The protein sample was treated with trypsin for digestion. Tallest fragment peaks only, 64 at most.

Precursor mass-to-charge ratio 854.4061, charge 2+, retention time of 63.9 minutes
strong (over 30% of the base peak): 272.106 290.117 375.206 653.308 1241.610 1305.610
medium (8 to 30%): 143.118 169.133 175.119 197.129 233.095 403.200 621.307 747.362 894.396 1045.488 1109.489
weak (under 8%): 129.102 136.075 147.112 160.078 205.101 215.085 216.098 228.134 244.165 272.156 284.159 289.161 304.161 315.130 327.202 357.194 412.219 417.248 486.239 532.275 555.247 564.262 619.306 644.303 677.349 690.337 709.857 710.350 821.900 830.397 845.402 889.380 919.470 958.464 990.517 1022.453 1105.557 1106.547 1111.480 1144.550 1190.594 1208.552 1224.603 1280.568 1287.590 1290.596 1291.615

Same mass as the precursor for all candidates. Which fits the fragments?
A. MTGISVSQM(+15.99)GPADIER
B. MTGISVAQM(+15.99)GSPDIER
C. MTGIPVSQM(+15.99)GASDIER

C, i.e. MTGIPVSQM(+15.99)GASDIER.

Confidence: 0.99
Peaks accounted for:
1305.61,y12
653.31,y12²⁺
375.21,a4
1241.61,y12-CH4SO
290.12,b3
272.11,b3-H2O
1109.49,y10
233.10,b2
169.13,int(PV-CO)
747.36,y7
621.31,y12-CH4SO²⁺
1045.49,y10-CH4SO
197.13,int(PV)
403.20,b4
894.40,y8
175.12,y1
417.25,y3
215.09,b2-H2O
1022.45,y9
205.10,a2
619.31,y5
1208.55,y11
284.16,int(PVS)
644.30,y12-H2O²⁺
830.40,y8-CH4SO
958.46,y9-CH4SO
555.25,y10²⁺
1287.59,y12-H2O
845.40,precursor-H2O²⁺
1144.55,y11-CH4SO
412.22,int(PVSQ)
690.34,y6
304.16,y2
532.28,y4
216.10,int(SQ)